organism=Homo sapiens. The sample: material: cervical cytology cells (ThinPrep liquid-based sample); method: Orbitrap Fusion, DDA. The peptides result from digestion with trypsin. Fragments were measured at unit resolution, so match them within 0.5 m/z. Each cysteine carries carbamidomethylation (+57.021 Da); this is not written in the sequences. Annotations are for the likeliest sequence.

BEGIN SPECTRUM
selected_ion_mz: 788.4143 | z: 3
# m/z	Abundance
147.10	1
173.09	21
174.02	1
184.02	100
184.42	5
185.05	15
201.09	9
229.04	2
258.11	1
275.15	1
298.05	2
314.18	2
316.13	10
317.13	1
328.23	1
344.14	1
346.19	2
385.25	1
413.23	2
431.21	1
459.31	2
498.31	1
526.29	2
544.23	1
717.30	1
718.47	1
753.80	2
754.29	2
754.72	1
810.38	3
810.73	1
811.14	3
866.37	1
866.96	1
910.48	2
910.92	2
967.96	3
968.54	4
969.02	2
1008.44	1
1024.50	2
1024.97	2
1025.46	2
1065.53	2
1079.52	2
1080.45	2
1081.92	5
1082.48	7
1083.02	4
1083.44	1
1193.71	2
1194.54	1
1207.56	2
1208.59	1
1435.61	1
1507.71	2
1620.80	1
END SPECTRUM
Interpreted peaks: y3+ = 346.19, y4+ = 459.31, y9+ = 1079.52, y14++ = 810.38, y16++ = 910.92, y17++ = 967.96, y19++ = 1082.48, b2+ = 201.09, b3+ = 316.13, b2-NH3+ = 184.02, a2+ = 173.09, y9+ isotope = 1080.45
Peptide call: SLDLDSIIAEVKAQYE(me)DIAQK 50%; alternatively SLDLDSIIAEVKAQYED(me)IAQK 20%; alternatively SLDLDSIIAE(me)VKAQYEDIAQK 10%
From protein: Keratin, type II cytoskeletal 1 (KRT1, P04264) | Protein positions: 344-364 | Organism: Homo sapiens